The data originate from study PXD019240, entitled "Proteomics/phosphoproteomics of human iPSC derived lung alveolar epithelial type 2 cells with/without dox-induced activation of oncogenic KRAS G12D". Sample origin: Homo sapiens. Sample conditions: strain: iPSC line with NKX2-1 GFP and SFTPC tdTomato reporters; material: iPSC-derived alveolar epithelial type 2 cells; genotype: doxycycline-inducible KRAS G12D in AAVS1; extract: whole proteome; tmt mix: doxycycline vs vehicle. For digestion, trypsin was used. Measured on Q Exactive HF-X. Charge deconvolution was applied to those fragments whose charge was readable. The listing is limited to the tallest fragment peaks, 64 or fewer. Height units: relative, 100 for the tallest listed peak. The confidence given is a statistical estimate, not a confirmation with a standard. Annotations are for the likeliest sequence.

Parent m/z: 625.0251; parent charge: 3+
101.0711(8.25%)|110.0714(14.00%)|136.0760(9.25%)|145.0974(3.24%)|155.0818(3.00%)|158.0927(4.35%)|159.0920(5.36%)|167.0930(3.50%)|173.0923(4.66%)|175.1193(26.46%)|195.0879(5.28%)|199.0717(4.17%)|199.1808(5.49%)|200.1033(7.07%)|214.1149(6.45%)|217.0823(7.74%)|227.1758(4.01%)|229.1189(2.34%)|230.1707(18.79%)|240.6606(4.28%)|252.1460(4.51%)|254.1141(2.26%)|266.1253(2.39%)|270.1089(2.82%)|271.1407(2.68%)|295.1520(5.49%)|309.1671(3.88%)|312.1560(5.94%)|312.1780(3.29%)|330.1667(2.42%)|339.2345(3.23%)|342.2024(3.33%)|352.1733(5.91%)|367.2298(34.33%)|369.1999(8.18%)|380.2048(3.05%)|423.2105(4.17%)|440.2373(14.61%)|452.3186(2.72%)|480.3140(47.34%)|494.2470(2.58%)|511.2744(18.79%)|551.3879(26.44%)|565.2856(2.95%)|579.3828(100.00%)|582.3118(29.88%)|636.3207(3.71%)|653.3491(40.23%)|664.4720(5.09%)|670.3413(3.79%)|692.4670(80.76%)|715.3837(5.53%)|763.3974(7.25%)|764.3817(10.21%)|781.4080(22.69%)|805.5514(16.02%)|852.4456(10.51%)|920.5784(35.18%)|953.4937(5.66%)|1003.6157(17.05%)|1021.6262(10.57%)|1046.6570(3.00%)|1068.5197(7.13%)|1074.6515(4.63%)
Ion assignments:
175.1193	y(1)
312.1780	y(2)
369.1999	y(3)
440.2373	y(4)
511.2744	y(5)
582.3118	y(6)
653.3491	y(7)
781.4080	y(8)
852.4456	y(9)
953.4937	y(10)
1068.5197	y(11)
367.2298	b(1)
480.3140	b(2)
240.6606	b(2)(2+)
579.3828	b(3)
692.4670	b(4)
805.5514	b(5)
920.5784	b(6)
1021.6262	b(7)
158.0927	y(1)-NH3
295.1520	y(2)-NH3
352.1733	y(3)-NH3
423.2105	y(4)-NH3
494.2470	y(5)-NH3
565.2856	y(6)-NH3
636.3207	y(7)-NH3
764.3817	y(8)-NH3
1003.6157	b(7)-H2O
1074.6515	b(8)-H2O
339.2345	a(1)
452.3186	a(2)
551.3879	a(3)
664.4720	a(4)
145.0974	internal TA-CO
155.0818	internal TA-H2O
167.0930	internal GH-CO
173.0923	internal TA
195.0879	internal GH
199.0717	internal DT-H2O
199.1808	internal LL-CO
200.1033	internal AQ
217.0823	internal DT
227.1758	internal LL
229.1189	internal LD
266.1253	internal AGH
271.1407	internal AQA
312.1560	internal LDT-H2O
330.1667	internal LDT
342.2024	internal LLD
101.0711	Imm-Q
110.0714	Imm-H
230.1707	intact tag
ID: [TMT6plex]-HLVLLDTAQAAAAGHR, 99%
Modifications: a TMT 6/10/11-plex tag on the N-terminus | Formula: C79[13C]4H138N25[15N]O23 | Calculated mass: 1872.0533 Da | Matched intensity: 93% | Bond coverage: 15 of 15 | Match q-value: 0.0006 | Species: Homo sapiens | Measured neutral mass: 1872.053 Da